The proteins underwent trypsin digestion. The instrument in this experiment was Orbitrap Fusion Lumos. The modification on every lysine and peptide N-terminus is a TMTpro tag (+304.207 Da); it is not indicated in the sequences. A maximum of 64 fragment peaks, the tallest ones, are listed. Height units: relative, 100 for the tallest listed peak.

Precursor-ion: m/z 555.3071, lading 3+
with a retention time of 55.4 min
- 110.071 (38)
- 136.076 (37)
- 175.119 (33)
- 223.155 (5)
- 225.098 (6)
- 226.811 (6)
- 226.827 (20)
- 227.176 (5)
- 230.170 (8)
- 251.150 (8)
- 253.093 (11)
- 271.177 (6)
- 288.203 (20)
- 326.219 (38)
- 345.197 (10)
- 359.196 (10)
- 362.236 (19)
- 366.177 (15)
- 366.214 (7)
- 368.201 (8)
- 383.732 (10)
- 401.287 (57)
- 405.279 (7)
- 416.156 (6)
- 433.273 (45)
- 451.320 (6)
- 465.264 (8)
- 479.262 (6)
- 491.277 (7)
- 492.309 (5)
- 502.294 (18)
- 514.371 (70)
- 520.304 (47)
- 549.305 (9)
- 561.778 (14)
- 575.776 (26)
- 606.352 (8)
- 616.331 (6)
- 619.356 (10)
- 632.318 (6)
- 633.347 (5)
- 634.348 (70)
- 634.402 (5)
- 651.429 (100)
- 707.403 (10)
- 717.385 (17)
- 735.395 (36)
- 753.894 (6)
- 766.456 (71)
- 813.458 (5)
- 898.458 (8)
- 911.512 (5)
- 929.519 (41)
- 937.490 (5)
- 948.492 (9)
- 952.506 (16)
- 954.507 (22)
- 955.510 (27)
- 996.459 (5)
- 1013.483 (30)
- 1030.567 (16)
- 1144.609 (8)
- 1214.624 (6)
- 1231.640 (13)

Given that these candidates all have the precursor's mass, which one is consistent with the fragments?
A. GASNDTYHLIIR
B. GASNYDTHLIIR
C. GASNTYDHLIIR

Candidate C: GASNTYDHLIIR. How many b and y ions does each candidate match? 17 for A, 17 for B and 22 for C.

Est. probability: 99%
Peaks accounted for: Imm-H (110.071), Imm-Y (136.076), y1 (175.119), int. HL-CO (223.155), int. DH-CO (225.098), int. LI (227.176), int. HL (251.150), int. DH (253.093), y2-NH3 (271.177), y2 (288.203), y5++ (326.219), b1 (362.236), int. DHL (366.177), y6++ (383.732), y3 (401.287), a2 (405.279), int. YDH (416.156), b2 (433.273), y7++ (465.264), int. DHLI (479.262), a3 (492.309), b3-H2O (502.294), y4 (514.371), b3 (520.304), precursor-H2O+++ (549.305), b8++ (575.776), a4 (606.352), b9++ (632.318), b4 (634.348), y5-NH3 (634.402), y5 (651.429), a5 (707.403), b5-H2O (717.385), b5 (735.395), y6 (766.456), b6 (898.458), y7-H2O (911.512), y7 (929.519), b7-NH3 (996.459), b7 (1013.483), y8 (1030.567), y9 (1144.609), y10-NH3 (1214.624), y10 (1231.640)